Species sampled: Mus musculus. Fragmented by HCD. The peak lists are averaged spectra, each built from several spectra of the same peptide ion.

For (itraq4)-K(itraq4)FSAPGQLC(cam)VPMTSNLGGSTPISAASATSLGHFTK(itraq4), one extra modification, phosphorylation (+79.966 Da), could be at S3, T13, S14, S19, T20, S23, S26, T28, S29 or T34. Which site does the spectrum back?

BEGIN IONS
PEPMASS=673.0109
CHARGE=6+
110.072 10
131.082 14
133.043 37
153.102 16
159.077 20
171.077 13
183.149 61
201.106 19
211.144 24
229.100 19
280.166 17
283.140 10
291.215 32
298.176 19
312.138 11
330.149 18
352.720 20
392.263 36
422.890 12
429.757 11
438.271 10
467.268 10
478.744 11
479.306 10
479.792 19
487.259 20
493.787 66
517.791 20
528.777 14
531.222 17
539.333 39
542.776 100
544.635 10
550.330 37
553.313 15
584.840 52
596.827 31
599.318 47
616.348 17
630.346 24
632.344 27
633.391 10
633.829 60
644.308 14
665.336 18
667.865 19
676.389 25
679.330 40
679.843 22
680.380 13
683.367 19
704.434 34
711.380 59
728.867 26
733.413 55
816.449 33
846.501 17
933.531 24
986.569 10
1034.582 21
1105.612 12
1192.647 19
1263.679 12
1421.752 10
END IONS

b7^2 at 542.776, b8^2 at 599.318 and b9^2 at 679.330: consistent with S3, not with T13. S3 fits b7^2 at 542.776, b8^2 at 599.318 and b9^2 at 679.330; the alternative, S14, fails to. Placement on S3 fits b7^2 at 542.776, b8^2 at 599.318 and b9^2 at 679.330; placement on S19 does not. The site is S3, that is, (itraq4)-K(itraq4)FS(ph)APGQLC(cam)VPMTSNLGGSTPISAASATSLGHFTK(itraq4).

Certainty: very high
Assigned peaks: 542.78 (b7^2), 493.79 (b7-H3PO4^2), 183.15 (int PI-CO), 711.38 (y13^2), 733.41 (y5), 599.32 (b8^2), 679.33 (b9^2), 539.33 (y3), 550.33 (b8-H3PO4^2), 133.04 (imm(C(cam))), 392.26 (y2), 704.43 (b4-H3PO4), 816.45 (y15^2), 291.22 (y1), 596.83 (y10^2), 632.34 (y11^2), 728.87 (b10^2), 676.39 (y4), 933.53 (y7), 630.35 (b9-H3PO4^2), 211.14 (int PI), 679.84 (b9^2 M+1), 1034.58 (y8), 159.08 (int SA), 517.79 (y8^2), 352.72 (b4-H3PO4^2), 1192.65 (y10), 201.11 (int PM-CO), 298.18 (int PIS), 667.87 (y12^2), 229.10 (int PM), 330.15 (int PMT), 531.22 (int PMTSN), 280.17 (int PIS-H2O), 846.50 (y6), 553.31 (y9^2), 644.31 (int PMTSNL), 131.08 (int SA-CO), 1105.61 (y9), 1263.68 (y11), 429.76 (b6-H3PO4^2), 478.74 (b6^2), 312.14 (int PMT-H2O), 110.07 (imm(H)), 544.64 (y15^3), 283.14 (int PGQ), 633.39 (b3-H3PO4), 467.27 (y7^2), 1421.75 (y13), 986.57 (b7-H3PO4)